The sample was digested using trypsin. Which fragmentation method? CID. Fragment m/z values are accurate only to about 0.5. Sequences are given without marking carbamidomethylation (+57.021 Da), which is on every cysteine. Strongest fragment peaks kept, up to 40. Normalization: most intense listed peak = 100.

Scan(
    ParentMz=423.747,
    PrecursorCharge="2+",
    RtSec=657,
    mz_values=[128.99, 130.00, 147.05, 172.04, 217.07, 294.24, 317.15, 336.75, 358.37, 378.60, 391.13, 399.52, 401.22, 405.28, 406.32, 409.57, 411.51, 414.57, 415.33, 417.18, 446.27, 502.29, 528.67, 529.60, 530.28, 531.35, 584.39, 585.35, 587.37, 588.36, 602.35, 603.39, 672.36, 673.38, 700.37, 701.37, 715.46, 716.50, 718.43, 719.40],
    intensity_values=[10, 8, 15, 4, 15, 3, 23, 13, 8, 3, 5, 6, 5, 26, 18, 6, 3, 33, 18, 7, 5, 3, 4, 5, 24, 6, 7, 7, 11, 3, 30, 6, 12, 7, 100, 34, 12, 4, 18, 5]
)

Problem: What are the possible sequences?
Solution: MIREGLK
Confidence: 0.99
Alternatives: -

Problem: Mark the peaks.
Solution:
mz,ion
700.37,b6
701.37,b6 iso1
414.57,parent-H2O^2+
602.35,y5
530.28,b4
317.15,y3
217.07,a2
147.05,y1
672.36,a6
715.46,y6
587.37,b5
358.37,y6^2+
585.35,y5-NH3
584.39,y5-H2O
603.39,y5 iso1
531.35,b4 iso1
401.22,b3
446.27,y4
716.50,y6 iso1
502.29,a4
588.36,b5 iso1